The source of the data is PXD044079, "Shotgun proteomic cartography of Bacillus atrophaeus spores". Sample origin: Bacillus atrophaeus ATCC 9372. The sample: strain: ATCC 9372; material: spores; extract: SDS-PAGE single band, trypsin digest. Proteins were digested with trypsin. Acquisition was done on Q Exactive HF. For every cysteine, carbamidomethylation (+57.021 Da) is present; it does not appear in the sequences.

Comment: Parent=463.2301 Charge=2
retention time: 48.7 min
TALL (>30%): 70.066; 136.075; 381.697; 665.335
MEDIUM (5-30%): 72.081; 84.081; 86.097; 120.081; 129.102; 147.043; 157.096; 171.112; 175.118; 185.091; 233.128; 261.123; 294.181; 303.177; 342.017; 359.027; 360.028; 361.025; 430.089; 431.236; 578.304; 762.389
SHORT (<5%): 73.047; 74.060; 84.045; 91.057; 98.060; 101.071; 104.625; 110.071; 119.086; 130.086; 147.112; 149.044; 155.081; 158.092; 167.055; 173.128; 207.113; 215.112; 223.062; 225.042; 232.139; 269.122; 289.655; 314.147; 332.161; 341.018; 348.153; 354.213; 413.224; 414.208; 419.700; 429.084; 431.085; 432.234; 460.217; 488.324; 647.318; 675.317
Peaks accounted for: 70.066: Imm-P, 84.045: Imm-Q-17, 101.071: Imm-Q, 120.081: Imm-F, 136.075: Imm-Y, 157.096: internal PS-28, 158.092: y1-17, 175.118: y1, 185.091: internal PS, 215.112: y2-17, 232.139: y2, 233.128: a2, 261.123: b2, 289.655: y5^2, 303.177: y3, 314.147: internal PSF-18, 332.161: internal PSF, 348.153: b3, 381.697: y7^2, 413.224: y4-18, 414.208: y4-17, 431.236: y4, 460.217: internal PSFQ, 578.304: y5, 647.318: y6-18, 665.335: y6, 762.389: y7
Top candidate: YPSFQAGR, probability 0.99
Elemental formula: C42H60N12O12 | Monoisotopic mass: 924.4454 Da | Error: +0.3 ppm | Bonds covered: 7 of 7 | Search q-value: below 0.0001